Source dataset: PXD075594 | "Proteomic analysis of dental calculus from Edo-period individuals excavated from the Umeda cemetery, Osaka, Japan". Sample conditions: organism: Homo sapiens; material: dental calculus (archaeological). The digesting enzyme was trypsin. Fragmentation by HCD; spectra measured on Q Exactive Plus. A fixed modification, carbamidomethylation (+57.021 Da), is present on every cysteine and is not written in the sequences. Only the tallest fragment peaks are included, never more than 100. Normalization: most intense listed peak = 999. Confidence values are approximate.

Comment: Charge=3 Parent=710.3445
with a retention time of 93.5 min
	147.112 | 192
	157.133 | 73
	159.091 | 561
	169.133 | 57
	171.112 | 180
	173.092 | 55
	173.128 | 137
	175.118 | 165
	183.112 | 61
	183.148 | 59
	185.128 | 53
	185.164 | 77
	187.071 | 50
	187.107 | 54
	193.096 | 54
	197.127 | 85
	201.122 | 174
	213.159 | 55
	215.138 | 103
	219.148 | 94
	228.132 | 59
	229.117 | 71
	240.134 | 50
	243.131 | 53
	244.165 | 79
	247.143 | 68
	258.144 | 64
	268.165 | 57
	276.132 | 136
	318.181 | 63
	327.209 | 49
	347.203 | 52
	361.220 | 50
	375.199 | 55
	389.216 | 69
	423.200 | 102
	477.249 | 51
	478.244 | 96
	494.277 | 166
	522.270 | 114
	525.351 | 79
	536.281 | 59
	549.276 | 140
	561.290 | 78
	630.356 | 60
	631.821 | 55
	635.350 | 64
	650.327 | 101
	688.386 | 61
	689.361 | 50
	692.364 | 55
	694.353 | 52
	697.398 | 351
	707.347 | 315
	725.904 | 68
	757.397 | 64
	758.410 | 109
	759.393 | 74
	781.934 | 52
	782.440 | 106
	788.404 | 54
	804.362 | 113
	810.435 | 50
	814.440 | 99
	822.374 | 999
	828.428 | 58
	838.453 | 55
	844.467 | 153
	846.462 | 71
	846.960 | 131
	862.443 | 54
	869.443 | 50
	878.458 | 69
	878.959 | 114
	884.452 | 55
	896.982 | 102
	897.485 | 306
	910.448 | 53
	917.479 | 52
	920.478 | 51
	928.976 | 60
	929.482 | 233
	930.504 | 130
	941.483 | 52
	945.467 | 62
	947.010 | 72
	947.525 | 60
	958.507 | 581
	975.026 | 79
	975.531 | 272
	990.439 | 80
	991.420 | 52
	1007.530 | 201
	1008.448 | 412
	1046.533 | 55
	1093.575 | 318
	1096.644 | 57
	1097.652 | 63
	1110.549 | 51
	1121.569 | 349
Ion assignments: 175.118 y1+ | 478.244 y4+ | 549.276 y5+ | 650.327 y6+ | 707.347 y7+ | 822.374 y8+ | 1008.448 y9+ | 171.112 b2+ | 327.209 b3+ | 525.351 b5+ | 697.398 b7+ | 844.467 b8+ | 958.507 b9+ | 1121.569 b10+ | 561.290 b10++ | 804.362 y8-H2O+ | 990.439 y9-H2O+ | 991.420 y9-NH3+ | 941.483 b9-NH3+ | 1093.575 a10+ | 173.092 internal TA | 159.091 W immonium
Proposed peptides: {"AVRVVGDFNYWDGTATAMR": "secure"}
Calculated mass: 2128.0160 Da
Share of listed intensity explained: 45%
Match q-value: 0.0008
Neutral mass: 2128.012 Da